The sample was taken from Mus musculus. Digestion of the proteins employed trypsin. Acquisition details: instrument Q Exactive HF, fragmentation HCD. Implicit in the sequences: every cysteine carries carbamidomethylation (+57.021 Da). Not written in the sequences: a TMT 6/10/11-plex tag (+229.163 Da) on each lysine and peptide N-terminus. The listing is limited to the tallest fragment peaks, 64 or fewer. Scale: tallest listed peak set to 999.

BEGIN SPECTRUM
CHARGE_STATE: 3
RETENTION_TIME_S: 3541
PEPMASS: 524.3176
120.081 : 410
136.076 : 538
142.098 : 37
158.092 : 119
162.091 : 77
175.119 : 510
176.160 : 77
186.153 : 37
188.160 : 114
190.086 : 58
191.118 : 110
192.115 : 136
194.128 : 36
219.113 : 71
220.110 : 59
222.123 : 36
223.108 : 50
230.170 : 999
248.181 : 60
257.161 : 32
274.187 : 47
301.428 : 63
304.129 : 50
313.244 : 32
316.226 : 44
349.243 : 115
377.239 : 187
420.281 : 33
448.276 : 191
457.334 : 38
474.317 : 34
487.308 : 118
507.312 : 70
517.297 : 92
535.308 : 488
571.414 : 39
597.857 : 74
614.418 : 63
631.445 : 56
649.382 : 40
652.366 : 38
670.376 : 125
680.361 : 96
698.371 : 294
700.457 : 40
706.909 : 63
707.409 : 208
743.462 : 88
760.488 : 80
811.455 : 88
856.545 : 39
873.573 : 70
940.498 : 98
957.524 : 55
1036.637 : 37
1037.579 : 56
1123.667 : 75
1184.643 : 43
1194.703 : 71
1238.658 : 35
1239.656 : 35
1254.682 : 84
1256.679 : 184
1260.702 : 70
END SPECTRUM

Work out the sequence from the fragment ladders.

Taking the precursor at m/z 524.3176 with its charge of 3+, we get a neutral mass of 1569.931 Da.

For the y series, read from the C-terminus and start from water plus a proton (19.018):
y1 175.119: +156.101 = R
y2 274.187: +99.068 = V
y3 631.445: +357.258 = K(+229.16)
y4 760.488: +129.043 = E
y5 873.573: +113.085 = L/I
y6 1036.637: +163.064 = Y
y7 1123.667: +87.030 = S
y8 1194.703: +71.036 = A
Step from the last y ion to MH+: 376.24 = F with the terminal +229.16

b ladder as read from the N-terminus, with a proton (1.007) as the base:
b1 377.239: +376.232 = F with the terminal +229.16
b2 448.276: +71.037 = A
b3 535.308: +87.032 = S
b4 698.371: +163.063 = Y
b5 811.455: +113.084 = L/I
b6 940.498: +129.043 = E
MH+ - H2O - last b ion: 612.43 = a gap (residues unknown)

This spectrum was matched to FASYIEKVR, which has a computed mass of 1569.928 Da. These steps cannot tell L from I.

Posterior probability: 99%
Assigned peaks:
- 175.119: y1 +R
- 274.187: y2 +V
- 631.445: y3 +K
- 316.226: y3++
- 760.488: y4 +E
- 873.573: y5 +I
- 1036.637: y6 +Y
- 1123.667: y7 +S
- 1194.703: y8 +A
- 597.857: y8++
- 377.239: b1 +F
- 448.276: b2 +A
- 535.308: b3 +S
- 698.371: b4 +Y
- 811.455: b5 +I
- 940.498: b6 +E
- 649.382: b7++ +K
- 158.092: y1-NH3
- 257.161: y2-NH3
- 614.418: y3-NH3
- 743.462: y4-NH3
- 856.545: y5-NH3
- 517.297: b3-H2O
- 680.361: b4-H2O
- 349.243: a1
- 420.281: a2
- 507.312: a3
- 670.376: a4
- 457.334: int. KV
- 487.308: int. EK
- 120.081: immonium F
- 136.076: immonium Y
- 230.170: cleaved tag